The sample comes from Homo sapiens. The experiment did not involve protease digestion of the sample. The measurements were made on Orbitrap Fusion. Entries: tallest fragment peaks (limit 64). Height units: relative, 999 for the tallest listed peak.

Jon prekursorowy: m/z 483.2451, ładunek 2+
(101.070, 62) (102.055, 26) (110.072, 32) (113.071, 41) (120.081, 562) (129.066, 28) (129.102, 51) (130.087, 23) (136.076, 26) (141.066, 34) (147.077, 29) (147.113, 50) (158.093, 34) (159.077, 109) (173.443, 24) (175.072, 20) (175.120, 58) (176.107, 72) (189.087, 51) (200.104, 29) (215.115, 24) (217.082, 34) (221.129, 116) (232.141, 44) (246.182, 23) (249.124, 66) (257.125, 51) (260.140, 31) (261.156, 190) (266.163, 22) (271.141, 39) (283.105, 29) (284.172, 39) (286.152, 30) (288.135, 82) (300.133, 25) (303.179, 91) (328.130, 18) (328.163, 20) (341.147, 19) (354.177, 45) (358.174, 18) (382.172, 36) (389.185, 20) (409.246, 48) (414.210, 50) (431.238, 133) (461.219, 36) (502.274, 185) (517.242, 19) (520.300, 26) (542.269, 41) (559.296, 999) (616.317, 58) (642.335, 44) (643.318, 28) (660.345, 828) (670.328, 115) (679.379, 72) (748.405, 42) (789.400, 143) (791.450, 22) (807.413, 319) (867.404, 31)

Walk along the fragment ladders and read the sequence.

The neutral mass of the precursor (m/z 483.2451, 2+) is 964.476 Da.

y series, reading in from the C-terminus, initial value water plus a proton (19.018):
y1 175.120: +156.102 = R
y2 232.141: +57.021 = G
y3 303.179: +71.038 = A
y4 431.238: +128.059 = Q
y5 502.274: +71.036 = A
y6 559.296: +57.022 = G
y7 660.345: +101.049 = T
y8 807.413: +147.068 = F
From: last y ion; to: whole peptide (MH+); difference: 158.07 = possibly A + S, or G + T

What the steps support is (158.07 Da)FTGAQAGR; they leave the rest open.

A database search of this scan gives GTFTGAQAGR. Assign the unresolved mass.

GT accounts for the 158.07 gap (calc. 158.069).
The whole peptide comes to 964.473 Da, against 964.476 measured.

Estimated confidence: near certain
Peak labels: 559.30 (y6+); 660.35 (y7+); 120.08 (imm F); 807.41 (y8+); 502.27 (y5+); 789.40 (y8-H2O+); 431.24 (y4+); 221.13 (internal TF-CO); 159.08 (b2+); 303.18 (y3+); 288.14 (b3-H2O+); 249.12 (internal TF); 101.07 (imm Q); 175.12 (y1+); 257.13 (internal GAQ); 414.21 (y4-NH3+); 642.34 (y7-H2O+); 232.14 (y2+); 542.27 (y6-NH3+); 271.14 (internal AQA); 141.07 (b2-H2O+); 158.09 (y1-NH3+); 286.15 (y3-NH3+); 200.10 (internal AQ); 129.07 (internal GA); 643.32 (y7-NH3+); 215.12 (y2-NH3+); 389.19 (b4-H2O+); 328.16 (internal GAQA); 517.24 (b6-H2O+); 358.17 (internal TGAQ)